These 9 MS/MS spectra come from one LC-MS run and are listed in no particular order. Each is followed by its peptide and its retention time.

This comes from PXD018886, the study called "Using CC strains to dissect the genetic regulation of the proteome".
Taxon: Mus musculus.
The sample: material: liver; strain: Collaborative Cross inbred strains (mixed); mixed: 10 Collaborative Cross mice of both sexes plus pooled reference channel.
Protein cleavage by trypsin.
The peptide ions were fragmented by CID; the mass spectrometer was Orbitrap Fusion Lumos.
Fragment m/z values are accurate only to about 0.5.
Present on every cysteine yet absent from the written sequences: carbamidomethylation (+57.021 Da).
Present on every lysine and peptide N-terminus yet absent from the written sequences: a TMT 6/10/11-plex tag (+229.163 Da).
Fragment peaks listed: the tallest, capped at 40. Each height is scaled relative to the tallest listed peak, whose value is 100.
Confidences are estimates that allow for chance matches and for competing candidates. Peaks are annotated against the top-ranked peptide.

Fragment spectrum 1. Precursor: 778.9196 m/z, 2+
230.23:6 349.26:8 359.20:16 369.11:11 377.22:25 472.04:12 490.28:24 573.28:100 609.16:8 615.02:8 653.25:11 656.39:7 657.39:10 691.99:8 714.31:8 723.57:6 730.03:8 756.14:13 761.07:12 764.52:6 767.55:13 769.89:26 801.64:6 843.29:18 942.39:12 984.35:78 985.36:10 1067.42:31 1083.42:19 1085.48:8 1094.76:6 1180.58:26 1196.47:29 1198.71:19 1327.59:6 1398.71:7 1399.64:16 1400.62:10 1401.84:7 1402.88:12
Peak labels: 573.28 is y_4+; 1067.42 is y_8+; 1180.58 is y_9+ +I; 377.22 is b_1+ +F; 490.28 is b_2+ +I; 653.25 is b_3+ +Y; 984.35 is b_6+ +ESD; 1083.42 is b_7+ +V; 1196.47 is b_8+ +L; 764.52 is b_4-H2O+; 349.26 is a_1+; 769.89 is p-H2O++; 985.36 is b_6+ 13C
Ranking:
1. FIYESDVLWR: 99%
RT (min): 81.1

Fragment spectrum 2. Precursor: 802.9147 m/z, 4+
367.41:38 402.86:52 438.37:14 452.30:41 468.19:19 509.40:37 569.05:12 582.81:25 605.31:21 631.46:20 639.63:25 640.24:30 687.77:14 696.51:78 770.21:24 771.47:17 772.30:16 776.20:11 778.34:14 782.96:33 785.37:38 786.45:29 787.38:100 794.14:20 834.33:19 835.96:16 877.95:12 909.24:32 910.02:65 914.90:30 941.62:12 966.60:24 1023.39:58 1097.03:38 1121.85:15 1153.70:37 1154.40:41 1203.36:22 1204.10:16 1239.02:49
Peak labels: 785.37 is y_7+; 941.62 is y_9+ +GV; 771.47 is y_14++; 835.96 is y_15++ +E; 909.24 is y_16++ +F; 1023.39 is y_18++ +NI; 1097.03 is y_19++ +F; 1153.70 is y_20++ +N; 1203.36 is y_21++ +V; 1239.02 is y_22++ +A; 468.19 is b_2+ +TH; 605.31 is b_3+ +H; 367.41 is b_4++ +Q; 402.86 is b_5++ +A; 452.30 is b_6++ +V; 509.40 is b_7++ +N; 582.81 is b_8++ +F; 640.24 is b_9++ +N; 696.51 is b_10++ +I; 834.33 is b_12++ +FE; 787.38 is b_5-NH3+
Ranking:
1. THHQAVNFNIFEGM(ox)VCHGVPLVTISR: 99%
RT (min): 74.8

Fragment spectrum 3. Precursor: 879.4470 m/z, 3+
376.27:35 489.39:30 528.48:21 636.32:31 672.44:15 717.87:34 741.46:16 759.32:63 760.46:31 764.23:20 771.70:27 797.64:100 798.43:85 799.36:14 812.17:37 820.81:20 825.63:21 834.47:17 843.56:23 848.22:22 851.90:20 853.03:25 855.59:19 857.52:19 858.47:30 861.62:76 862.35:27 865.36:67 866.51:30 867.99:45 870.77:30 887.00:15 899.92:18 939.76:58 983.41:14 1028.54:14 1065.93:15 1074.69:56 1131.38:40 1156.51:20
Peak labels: 376.27 is y_1+ +K; 489.39 is y_2+ +L; 636.32 is y_3+ +M(ox); 865.36 is y_5+ +TQ; 862.35 is y_13++; 939.76 is y_15++ +PG; 983.41 is y_16++ +S; 528.48 is b_4+; 672.44 is b_6+ +GS; 759.32 is b_7+ +S; 1028.54 is b_10+ +PGD; 1156.51 is b_11+ +Q; 1074.69 is b_20++; 1131.38 is b_21++ +L; 820.81 is b_16-H2O++; 760.46 is b_7+ 13C; 866.51 is y_5+ 13C
Ranking:
1. AAGVGSSPGDQSGDENITQM(ox)LK: 99%
RT (min): 24.8

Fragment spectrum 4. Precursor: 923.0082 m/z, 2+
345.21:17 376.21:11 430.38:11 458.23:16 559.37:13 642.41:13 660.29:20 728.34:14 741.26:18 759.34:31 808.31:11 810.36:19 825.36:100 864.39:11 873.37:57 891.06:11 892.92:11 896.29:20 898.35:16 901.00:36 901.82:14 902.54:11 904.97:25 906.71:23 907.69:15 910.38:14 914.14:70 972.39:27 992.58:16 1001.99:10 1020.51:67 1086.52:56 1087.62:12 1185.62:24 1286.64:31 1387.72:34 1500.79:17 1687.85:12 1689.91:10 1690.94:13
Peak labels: 376.21 is y_4+; 728.34 is y_8+; 825.36 is y_9+ +P; 972.39 is y_10+ +F; 1086.52 is y_11+ +N; 1185.62 is y_12+ +V; 1286.64 is y_13+ +T; 1387.72 is y_14+ +T; 1500.79 is y_15+ +I; 345.21 is b_1+ +D; 458.23 is b_2+ +I; 559.37 is b_3+ +T; 660.29 is b_4+ +T; 759.34 is b_5+ +V; 873.37 is b_6+ +N; 1020.51 is b_7+ +F; 808.31 is y_9-NH3+; 642.41 is b_4-H2O+; 741.26 is b_5-H2O+; 430.38 is a_2+; 992.58 is a_7+; 914.14 is p-H2O++; 1087.62 is y_11+ 13C
Ranking:
1. DITTVNFPPALASGGR: 99%
RT (min): 65.2

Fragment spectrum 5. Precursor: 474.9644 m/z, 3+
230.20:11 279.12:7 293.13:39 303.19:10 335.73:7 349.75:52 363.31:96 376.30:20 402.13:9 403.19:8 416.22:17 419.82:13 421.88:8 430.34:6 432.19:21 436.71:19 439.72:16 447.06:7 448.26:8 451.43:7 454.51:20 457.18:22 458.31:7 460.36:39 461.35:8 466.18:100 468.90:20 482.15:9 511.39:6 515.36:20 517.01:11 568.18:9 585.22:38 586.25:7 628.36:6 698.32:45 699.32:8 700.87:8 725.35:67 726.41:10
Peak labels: 402.13 is y_3+ +LNR; 628.36 is y_5+ +LL; 725.35 is y_6+ +P; 363.31 is y_6++; 419.82 is y_7++ +L; 448.26 is b_2+ +FA; 585.22 is b_3+ +H; 293.13 is b_3++; 698.32 is b_4+ +L; 511.39 is b_7++ +PLL; 349.75 is b_4++ or y_9+++; 515.36 is y_4+ or y_9-NH3++; 568.18 is b_8++ or b_3-NH3+; 468.90 is p-H2O+++; 586.25 is b_3+ 13C; 699.32 is b_4+ 13C; 726.41 is y_6+ 13C
Ranking:
1. FAHLPLLLNR: 99%
RT (min): 69.2

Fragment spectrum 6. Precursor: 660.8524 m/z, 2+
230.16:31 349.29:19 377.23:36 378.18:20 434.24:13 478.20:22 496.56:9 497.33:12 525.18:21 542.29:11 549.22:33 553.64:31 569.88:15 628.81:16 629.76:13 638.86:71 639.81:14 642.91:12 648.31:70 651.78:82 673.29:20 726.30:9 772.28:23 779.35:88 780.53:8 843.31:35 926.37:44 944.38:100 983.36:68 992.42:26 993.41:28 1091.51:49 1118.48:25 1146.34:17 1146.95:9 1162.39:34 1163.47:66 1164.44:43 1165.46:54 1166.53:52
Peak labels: 542.29 is y_4+; 673.29 is y_5+ +M; 772.28 is y_6+ +V; 843.31 is y_7+ +A; 944.38 is y_8+ +T; 377.23 is b_1+ +F; 478.20 is b_2+ +T; 549.22 is b_3+ +A; 648.31 is b_4+ +V; 779.35 is b_5+ +M; 926.37 is b_6+ +F; 983.36 is b_7+ +G; 525.18 is y_4-NH3+; 349.29 is a_1+; 1118.48 is a_8+; 651.78 is p-H2O++; 780.53 is b_5+ 13C
Ranking:
1. FTAVMFGYR: 99%
RT (min): 63.5

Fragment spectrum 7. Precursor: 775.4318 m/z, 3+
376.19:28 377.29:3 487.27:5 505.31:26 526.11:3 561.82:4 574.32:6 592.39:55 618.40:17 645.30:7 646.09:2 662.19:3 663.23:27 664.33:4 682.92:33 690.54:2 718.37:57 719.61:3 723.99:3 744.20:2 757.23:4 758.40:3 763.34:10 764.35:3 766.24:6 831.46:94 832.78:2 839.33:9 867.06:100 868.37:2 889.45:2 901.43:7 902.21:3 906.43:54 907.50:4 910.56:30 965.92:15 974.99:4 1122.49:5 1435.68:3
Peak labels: 376.19 is y_1+ +K; 505.31 is y_2+ +E; 592.39 is y_3+ +S; 663.23 is y_4+ +A; 889.45 is y_6+ +II; 839.33 is b_5+; 1122.49 is b_8+ +PAD; 561.82 is b_8++; 618.40 is b_9++ +I; 682.92 is b_10++ +E; 1435.68 is b_11+ +A; 718.37 is b_11++; 831.46 is b_13++ +II; 867.06 is b_14++ +A; 910.56 is b_15++ +S; 487.27 is y_2-H2O+; 574.32 is y_3-H2O+; 645.30 is y_4-H2O+; 901.43 is b_15-H2O++; 664.33 is y_4+ 13C
Ranking:
1. FSFIDPADIEAIIASEK: 99%
RT (min): 141.0

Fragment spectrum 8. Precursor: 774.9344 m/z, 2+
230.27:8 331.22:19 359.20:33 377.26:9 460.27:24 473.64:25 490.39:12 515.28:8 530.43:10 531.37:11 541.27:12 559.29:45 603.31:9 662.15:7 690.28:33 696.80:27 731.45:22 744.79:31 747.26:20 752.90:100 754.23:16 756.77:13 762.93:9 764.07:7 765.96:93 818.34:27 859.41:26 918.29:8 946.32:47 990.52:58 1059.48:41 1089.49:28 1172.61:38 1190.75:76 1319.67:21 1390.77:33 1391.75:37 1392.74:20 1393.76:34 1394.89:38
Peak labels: 377.26 is y_3+ +TTR; 490.39 is y_4+ +L; 603.31 is y_5+ +L; 731.45 is y_6+ +Q; 859.41 is y_7+ +Q; 990.52 is y_8+ +M; 1089.49 is y_9+ +V; 1190.75 is y_10+ +T; 359.20 is b_1+ +E; 460.27 is b_2+ +T; 559.29 is b_3+ +V; 690.28 is b_4+ +M; 818.34 is b_5+ +Q; 946.32 is b_6+ +Q; 1059.48 is b_7+ +L; 1172.61 is b_8+ +L; 541.27 is b_3-H2O+; 331.22 is a_1+; 531.37 is a_3+; 662.15 is a_4+; 918.29 is a_6+; 765.96 is p-H2O++
Ranking:
1. ETVMQQLLTTR: 99%
RT (min): 52.7

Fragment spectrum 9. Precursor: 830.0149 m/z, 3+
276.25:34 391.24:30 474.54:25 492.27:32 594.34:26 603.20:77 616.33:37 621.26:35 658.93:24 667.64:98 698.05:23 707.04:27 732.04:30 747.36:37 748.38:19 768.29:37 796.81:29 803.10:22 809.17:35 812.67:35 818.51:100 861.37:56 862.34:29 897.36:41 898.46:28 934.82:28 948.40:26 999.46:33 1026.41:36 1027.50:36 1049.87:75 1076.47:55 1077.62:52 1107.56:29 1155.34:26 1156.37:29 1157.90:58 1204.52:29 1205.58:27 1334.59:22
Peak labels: 276.25 is y_2+ +TR; 391.24 is y_3+ +D; 492.27 is y_4+ +T; 621.26 is y_5+ +E; 768.29 is y_6+ +M(ox); 897.36 is y_7+ +E; 1026.41 is y_8+ +E; 1155.34 is y_9+ +E; 707.04 is y_11++ +QE; 616.33 is b_3+ +QEE; 747.36 is b_4+ +M; 861.37 is b_5+ +N; 948.40 is b_6+ +S; 1076.47 is b_7+ +Q; 1204.52 is b_8+ +Q; 667.64 is b_9++ +E; 732.04 is b_10++ +E; 796.81 is b_11++ +E; 934.82 is b_13++ +EM(ox); 1049.87 is b_15++ +ET; 1157.90 is b_17++ +DT; 748.38 is b_4+ 13C; 862.34 is b_5+ 13C; 898.46 is y_7+ 13C; 1205.58 is b_8+ 13C
Ranking:
1. QEEMNSQQEEEEM(ox)ETDTR: 99%
RT (min): 5.4